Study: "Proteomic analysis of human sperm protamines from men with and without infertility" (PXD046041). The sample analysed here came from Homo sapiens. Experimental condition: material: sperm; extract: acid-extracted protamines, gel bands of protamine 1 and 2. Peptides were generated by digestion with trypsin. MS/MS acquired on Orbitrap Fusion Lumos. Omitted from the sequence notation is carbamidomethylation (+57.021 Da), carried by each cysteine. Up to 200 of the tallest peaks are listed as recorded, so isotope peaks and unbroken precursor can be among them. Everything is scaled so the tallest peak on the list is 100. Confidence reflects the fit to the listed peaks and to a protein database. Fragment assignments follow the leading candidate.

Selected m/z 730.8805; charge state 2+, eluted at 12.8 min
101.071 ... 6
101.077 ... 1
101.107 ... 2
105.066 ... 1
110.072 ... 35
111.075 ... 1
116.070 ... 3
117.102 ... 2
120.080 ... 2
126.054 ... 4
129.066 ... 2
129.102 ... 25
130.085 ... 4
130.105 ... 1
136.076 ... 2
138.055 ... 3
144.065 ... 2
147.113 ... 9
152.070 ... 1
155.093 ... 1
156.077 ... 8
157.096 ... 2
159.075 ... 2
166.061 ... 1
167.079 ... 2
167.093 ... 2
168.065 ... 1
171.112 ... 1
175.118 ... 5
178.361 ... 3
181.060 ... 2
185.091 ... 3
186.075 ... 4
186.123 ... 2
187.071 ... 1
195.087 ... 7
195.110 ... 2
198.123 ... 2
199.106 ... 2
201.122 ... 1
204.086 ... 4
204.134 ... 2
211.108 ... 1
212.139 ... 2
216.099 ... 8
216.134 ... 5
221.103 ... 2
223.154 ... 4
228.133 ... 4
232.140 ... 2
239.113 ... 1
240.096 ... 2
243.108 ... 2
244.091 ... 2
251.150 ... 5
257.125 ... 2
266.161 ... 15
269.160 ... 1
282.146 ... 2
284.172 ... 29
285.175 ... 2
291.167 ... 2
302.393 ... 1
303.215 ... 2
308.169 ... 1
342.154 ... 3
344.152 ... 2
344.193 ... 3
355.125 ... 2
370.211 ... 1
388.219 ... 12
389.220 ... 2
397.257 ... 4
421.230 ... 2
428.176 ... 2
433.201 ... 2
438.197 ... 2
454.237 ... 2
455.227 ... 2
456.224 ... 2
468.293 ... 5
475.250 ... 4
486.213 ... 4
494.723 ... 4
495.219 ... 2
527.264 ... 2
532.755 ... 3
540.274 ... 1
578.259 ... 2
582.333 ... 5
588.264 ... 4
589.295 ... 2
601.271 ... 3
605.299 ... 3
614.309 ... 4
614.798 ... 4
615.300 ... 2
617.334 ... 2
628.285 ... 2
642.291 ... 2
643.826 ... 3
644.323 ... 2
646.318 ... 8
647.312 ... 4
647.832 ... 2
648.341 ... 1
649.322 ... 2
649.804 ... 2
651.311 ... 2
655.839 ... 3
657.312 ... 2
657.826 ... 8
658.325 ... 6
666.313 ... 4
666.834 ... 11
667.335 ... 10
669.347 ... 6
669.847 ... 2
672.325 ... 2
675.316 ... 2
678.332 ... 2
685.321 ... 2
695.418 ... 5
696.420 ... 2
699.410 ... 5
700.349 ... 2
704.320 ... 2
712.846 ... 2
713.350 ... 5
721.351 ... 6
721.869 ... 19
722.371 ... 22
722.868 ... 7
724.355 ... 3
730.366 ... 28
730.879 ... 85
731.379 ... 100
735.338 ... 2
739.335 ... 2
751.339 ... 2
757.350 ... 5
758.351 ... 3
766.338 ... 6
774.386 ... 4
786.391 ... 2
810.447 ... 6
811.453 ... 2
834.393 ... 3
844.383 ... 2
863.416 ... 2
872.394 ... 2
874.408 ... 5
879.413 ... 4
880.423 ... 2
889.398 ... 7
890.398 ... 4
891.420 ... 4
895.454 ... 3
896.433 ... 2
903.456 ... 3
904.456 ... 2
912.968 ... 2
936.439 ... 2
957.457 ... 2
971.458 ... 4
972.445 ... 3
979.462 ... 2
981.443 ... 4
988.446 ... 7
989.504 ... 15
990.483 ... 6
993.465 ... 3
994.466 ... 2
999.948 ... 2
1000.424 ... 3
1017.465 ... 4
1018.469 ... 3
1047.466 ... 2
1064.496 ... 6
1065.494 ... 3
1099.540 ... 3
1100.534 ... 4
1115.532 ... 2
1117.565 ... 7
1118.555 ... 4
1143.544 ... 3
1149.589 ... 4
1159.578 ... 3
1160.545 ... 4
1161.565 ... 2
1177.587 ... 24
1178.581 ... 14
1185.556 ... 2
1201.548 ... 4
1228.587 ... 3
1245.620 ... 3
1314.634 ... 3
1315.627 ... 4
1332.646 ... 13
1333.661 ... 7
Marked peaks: -
ID: unknown